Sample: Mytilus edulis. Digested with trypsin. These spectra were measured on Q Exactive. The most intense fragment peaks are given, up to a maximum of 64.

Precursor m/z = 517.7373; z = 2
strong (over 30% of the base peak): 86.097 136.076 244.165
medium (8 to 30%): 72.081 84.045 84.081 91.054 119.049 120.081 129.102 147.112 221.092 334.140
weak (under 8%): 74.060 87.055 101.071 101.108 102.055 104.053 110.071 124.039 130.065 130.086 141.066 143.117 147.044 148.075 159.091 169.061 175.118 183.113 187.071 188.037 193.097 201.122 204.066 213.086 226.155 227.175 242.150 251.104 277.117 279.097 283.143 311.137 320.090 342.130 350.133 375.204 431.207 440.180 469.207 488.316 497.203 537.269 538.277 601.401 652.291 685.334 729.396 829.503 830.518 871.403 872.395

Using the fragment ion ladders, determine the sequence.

A neutral mass of 1033.460 Da follows from the precursor at m/z 517.7373 with charge 2+.

For the y series, read from the C-terminus and start from water plus a proton (19.018):
y1 147.112: +128.094 = K
y2 244.165: +97.053 = P
y3 375.204: +131.039 = M
y4 538.277: +163.073 = Y
y5 685.334: +147.057 = F
y(n) 871.403: +186.069 = perhaps W, or A + D, or E + G (order unknown)
The last y ion falls 163.06 short of MH+, which corresponds to Y

Reading from the N-terminal end, the b series starts at a proton (1.007):
b2 221.092: +220.085 = perhaps G + Y (order unknown)
b3 350.133: +129.041 = E
b4 497.203: +147.070 = F

b 221.092 plus y 871.403 differs from the neutral mass plus two protons by 57.02 = G

Matched peptide: YGEFYMPK. Calculated mass: 1033.458 Da.

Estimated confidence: 99%
Assigned peaks: [(84.045, "imm E-H2O"), (84.081, "imm K-NH3"), (101.108, "imm K"), (102.055, "imm E"), (104.053, "imm M"), (120.081, "imm F"), (129.102, "y1-H2O"), (130.086, "y1-NH3"), (136.076, "imm Y"), (147.112, "y1"), (169.061, "int. GE-H2O"), (187.071, "int. GE"), (193.097, "a2"), (221.092, "b2"), (226.155, "y2-H2O"), (244.165, "y2"), (277.117, "int. EF"), (283.143, "int. FY-CO"), (311.137, "int. FY"), (334.140, "int. GEF"), (350.133, "b3"), (375.204, "y3"), (440.180, "int. EFY"), (469.207, "a4"), (497.203, "b4"), (538.277, "y4"), (685.334, "y5"), (871.403, "y7")]